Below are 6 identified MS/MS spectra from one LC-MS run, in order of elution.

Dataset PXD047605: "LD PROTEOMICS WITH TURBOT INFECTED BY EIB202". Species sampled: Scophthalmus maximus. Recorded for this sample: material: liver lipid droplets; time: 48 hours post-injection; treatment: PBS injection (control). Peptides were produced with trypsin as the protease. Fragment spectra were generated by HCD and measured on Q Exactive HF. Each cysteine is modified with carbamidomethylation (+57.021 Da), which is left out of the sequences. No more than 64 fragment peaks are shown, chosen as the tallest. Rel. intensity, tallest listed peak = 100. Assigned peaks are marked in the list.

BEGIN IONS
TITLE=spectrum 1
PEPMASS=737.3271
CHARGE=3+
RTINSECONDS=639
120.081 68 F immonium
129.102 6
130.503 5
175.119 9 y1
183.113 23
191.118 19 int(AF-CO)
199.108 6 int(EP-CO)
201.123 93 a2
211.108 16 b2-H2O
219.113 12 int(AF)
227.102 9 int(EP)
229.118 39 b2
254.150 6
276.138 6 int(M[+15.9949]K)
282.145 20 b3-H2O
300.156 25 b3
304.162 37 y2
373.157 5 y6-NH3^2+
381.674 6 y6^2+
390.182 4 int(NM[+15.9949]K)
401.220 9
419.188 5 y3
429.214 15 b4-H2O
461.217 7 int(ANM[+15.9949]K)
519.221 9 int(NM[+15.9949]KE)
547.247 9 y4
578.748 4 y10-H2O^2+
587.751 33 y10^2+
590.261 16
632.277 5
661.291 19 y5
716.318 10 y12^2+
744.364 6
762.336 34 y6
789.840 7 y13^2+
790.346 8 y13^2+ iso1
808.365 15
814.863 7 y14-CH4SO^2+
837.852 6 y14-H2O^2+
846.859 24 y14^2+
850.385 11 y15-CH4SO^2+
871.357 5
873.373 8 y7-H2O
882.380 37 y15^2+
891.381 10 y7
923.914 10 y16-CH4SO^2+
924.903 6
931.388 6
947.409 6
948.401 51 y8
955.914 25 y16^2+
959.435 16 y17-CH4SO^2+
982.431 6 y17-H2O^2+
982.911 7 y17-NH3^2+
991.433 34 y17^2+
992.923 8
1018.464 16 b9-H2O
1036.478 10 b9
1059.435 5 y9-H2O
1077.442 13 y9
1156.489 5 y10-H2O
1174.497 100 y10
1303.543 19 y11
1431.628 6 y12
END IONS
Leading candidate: EVAFANM[+15.9949]KEPEGETNQDER
ID confidence: near certain
Lower-ranked matches: none found
PTMs: oxidation on M7
Chemical formula: C90H140N26O37S
Bond coverage: 17 of 18
Precursor neutral mass: 2208.959 Da

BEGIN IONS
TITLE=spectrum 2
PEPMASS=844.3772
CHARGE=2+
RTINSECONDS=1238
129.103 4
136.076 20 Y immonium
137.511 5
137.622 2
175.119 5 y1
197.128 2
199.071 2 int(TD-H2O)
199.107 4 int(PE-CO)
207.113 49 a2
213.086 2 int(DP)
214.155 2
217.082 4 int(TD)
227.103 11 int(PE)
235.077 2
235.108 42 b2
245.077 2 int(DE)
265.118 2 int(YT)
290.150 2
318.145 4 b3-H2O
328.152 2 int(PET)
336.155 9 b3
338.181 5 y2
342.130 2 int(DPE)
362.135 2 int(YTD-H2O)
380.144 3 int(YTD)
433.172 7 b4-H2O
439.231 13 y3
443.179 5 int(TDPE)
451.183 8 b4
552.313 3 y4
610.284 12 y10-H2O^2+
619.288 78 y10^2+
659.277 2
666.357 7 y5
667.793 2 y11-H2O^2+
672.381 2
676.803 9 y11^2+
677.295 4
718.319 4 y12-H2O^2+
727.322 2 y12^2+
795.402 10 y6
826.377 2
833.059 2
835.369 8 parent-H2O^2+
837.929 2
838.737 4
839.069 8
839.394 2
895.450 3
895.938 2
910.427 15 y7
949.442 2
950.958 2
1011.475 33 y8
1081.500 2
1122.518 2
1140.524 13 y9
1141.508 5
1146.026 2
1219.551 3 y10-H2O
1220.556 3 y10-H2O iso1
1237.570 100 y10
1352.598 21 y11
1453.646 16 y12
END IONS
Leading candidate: AYTDPETDENITYR
ID confidence: near certain
Lower-ranked matches: none found
PTMs: none
Chemical formula: C72H106N18O29
Bond coverage: 12 of 13
Precursor neutral mass: 1686.740 Da

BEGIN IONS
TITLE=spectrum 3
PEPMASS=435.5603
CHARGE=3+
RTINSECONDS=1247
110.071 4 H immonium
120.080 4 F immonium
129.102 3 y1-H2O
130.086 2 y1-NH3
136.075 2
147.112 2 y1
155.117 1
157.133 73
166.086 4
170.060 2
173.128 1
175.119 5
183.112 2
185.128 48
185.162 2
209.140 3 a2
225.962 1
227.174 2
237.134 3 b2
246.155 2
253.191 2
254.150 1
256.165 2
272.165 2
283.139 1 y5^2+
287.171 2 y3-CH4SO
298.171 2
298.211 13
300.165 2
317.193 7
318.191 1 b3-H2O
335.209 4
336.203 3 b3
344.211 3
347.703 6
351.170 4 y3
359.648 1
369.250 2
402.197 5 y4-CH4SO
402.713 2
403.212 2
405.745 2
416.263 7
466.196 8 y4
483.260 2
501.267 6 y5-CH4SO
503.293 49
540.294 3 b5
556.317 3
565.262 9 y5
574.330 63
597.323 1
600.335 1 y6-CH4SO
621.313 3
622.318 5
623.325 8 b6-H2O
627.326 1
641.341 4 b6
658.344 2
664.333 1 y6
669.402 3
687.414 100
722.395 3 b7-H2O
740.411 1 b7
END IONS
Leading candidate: HVVFGTVVDGM[+15.9949]K
ID confidence: very likely
Lower-ranked matches: none found
PTMs: oxidation on M11
Chemical formula: C58H93N15O17S
Bond coverage: 8 of 11
Precursor neutral mass: 1303.659 Da
Likely interfering peptide: AILASVAAR (2+, m/z 436.27): y1 at 175.119, b2 at 185.128, y2 at 246.155, b3 at 298.211, y3 at 317.193, b4 at 369.250, y4 at 416.263, y5 at 503.293, y6 at 574.330, y7 at 687.414

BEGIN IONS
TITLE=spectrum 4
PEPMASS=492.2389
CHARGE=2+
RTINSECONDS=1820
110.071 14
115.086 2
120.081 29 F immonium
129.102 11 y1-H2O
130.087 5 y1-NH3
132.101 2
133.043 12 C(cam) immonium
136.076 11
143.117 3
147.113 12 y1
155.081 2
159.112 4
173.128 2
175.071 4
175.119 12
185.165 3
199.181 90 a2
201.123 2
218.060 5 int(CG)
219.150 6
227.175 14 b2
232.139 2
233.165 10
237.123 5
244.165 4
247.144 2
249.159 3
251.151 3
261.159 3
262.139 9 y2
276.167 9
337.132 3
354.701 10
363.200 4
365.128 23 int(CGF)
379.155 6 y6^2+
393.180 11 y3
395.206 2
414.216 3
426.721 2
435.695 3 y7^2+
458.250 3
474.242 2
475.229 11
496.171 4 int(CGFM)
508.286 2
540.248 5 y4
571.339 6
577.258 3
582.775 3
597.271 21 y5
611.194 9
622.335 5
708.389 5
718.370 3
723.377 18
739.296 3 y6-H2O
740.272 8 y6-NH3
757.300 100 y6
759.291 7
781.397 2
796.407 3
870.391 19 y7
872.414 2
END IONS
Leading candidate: LICGFMDK
ID confidence: near certain
Lower-ranked matches: none found
PTMs: only the fixed ones
Chemical formula: C43H70N10O12S2
Bond coverage: 7 of 7
Precursor neutral mass: 982.463 Da
Likely interfering peptide: IFTNLYGR (2+, m/z 492.27): y1 at 175.119, y2 at 232.139, b2 at 261.159, y3 at 395.206, y4 at 508.286, y5 at 622.335, y6 at 723.377

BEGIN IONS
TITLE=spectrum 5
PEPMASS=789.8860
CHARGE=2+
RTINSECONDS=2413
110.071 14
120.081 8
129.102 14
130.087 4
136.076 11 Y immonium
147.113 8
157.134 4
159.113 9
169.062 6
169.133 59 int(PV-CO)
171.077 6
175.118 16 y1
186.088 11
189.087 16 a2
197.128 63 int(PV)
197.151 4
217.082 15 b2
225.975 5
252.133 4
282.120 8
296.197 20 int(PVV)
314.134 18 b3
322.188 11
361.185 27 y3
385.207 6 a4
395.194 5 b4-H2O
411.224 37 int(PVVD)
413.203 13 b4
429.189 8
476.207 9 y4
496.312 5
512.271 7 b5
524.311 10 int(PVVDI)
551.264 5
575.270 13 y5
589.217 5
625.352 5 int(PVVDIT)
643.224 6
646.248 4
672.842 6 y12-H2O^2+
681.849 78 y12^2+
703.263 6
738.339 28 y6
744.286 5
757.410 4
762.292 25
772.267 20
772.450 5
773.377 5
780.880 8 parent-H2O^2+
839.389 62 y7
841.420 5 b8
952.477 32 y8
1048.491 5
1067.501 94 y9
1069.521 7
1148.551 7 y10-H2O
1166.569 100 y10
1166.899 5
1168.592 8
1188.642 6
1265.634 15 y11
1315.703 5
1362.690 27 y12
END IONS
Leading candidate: SEPVVDITYVDGER
ID confidence: near certain
Lower-ranked matches: none found
PTMs: none
Chemical formula: C68H107N17O26
Bond coverage: 11 of 13
Precursor neutral mass: 1577.757 Da

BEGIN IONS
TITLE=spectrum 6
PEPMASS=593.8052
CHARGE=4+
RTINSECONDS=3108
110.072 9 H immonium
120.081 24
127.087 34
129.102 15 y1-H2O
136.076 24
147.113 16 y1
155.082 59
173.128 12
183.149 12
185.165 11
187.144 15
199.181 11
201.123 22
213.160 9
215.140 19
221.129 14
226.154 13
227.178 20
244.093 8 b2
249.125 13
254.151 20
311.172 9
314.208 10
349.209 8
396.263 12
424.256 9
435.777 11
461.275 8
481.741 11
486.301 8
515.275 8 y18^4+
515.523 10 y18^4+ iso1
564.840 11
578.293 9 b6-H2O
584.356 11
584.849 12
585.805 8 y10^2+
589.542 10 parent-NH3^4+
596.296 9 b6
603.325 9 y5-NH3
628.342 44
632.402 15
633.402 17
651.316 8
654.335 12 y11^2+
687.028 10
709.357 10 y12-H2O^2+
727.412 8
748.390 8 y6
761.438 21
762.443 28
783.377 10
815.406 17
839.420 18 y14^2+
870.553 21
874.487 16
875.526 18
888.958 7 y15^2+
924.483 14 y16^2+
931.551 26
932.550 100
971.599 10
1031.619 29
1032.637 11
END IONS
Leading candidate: QDAPLAVLEQHGDHLQSLSWK
ID confidence: very likely
Lower-ranked matches: none found
PTMs: none
Chemical formula: C105H162N30O33
Bond coverage: 9 of 20
Precursor neutral mass: 2371.192 Da
Likely interfering peptide: GPVGLEGLLTTK (2+, m/z 592.85): b2 at 155.082, b3 at 254.151, b4 at 311.172, y3 at 349.209, b5 at 424.256, y6 at 632.402, y7 at 761.438, y9 at 931.551